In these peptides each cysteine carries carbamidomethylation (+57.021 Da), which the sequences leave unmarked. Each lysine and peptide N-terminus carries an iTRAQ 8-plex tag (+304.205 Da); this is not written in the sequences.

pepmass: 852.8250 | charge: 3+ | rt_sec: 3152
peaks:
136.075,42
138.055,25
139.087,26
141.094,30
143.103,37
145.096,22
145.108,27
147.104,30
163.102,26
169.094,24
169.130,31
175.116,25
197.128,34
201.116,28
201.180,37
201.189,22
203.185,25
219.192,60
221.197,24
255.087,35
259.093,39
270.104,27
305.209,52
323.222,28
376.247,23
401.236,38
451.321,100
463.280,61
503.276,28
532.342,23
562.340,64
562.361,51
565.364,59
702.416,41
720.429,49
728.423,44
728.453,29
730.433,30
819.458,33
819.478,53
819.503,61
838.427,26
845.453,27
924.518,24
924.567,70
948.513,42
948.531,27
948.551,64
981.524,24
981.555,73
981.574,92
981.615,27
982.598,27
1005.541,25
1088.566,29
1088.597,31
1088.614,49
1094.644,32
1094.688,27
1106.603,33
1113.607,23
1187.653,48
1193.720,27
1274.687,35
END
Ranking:
1) SAVGTVEGTVSAVLGPVYNK (very strong, 99%)
PTMs: only the fixed ones; Elemental formula: C100[13C]14H190N28[15N]2O35; Precursor error: +4.4 ppm; Bonds covered: 13 of 19; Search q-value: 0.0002; From protein: REF/SRPP-like protein (Ahy_B03g061819, A0A444ZSD0); Species: Arachis hypogaea
Labelled peaks:
- Imm-Y, 136.075
- y1, 451.321
- b2, 463.280
- b3, 562.340
- y2, 565.364
- b5-H2O, 702.416
- b5, 720.429
- y3, 728.423
- b6, 819.478
- b7, 948.531
- y6, 981.574
- b8, 1005.541
- b9-H2O, 1088.597
- y7, 1094.644
- b9, 1106.603
- b10-H2O, 1187.653
- y8, 1193.720
- b11-H2O, 1274.687

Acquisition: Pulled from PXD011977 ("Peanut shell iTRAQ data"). The specimen is from Arachis hypogaea. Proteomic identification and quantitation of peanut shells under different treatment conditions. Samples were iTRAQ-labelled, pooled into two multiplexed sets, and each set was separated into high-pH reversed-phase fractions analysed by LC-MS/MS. The sample: run type: fraction series; material: shell; extract: high-pH reversed-phase peptide fraction; itraq channels: mixed treatment conditions. Protease used: trypsin. Tandem mass spectra were obtained on TripleTOF 5600.